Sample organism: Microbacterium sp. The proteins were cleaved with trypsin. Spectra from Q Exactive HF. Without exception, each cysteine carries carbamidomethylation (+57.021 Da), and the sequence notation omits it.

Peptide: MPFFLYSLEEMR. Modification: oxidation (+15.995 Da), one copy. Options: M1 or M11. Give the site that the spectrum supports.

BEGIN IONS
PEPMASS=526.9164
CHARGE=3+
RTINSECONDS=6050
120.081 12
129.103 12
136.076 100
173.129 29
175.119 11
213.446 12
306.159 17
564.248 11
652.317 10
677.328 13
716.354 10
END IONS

Position of the modification: M1. Written out: M(ox)PFFLYSLEEMR. The fragment evidence, y2 at 306.159, y4 at 564.248 and y5 at 677.328, agrees with M1 but not with M11.

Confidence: near certain
Annotation: Imm-F at 120.081 | Imm-Y at 136.076 | y1 at 175.119 | y2 at 306.159 | y4 at 564.248 | b5 at 652.317 | y5 at 677.328 | y11++ at 716.354